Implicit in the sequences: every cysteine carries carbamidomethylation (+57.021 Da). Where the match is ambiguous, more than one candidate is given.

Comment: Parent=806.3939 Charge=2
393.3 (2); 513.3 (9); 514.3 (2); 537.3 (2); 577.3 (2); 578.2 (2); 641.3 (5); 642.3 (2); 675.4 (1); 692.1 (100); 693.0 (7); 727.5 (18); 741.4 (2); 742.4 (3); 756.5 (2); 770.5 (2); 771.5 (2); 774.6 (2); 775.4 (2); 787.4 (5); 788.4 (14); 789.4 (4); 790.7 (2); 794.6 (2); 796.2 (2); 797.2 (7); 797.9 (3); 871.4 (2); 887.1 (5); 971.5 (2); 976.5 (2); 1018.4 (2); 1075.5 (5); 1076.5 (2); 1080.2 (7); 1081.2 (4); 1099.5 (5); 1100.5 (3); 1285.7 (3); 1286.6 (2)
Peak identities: 513.3: y5, 641.3: y6, 756.5: y7, 871.4: y8, 1075.5: y10, 1285.7: y12, 692.1: y13++, 727.5: y14++, 537.3: b6, 741.4: b8, 971.5: b10, 1099.5: b11, 514.3: y5 iso1, 642.3: y6 iso1, 1076.5: y10 iso1, 1100.5: b11 iso1, 1286.6: y12 iso1
Possible peptides: {"ASAPPLGFDDQPGPSR": "confident"}
Modifications: none | Theoretical neutral mass: 1610.7689 Da | Precursor error: +2.7 ppm | Bond coverage: 8 of 15 | Precursor neutral mass: 1610.773 Da

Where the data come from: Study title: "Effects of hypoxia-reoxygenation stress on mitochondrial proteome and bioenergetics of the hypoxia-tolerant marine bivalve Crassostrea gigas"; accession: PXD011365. The sample derives from Magallana gigas. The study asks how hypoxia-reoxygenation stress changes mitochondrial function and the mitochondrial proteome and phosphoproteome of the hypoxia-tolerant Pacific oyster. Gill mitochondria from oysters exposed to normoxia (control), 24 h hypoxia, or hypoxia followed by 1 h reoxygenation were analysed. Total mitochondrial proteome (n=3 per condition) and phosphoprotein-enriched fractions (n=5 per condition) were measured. Experimental condition: material: gill mitochondria; extract: phosphoprotein-enriched mitochondrial proteins. The proteins were cleaved with trypsin. Low-resolution MS/MS; allow 0.5 m/z on fragment masses.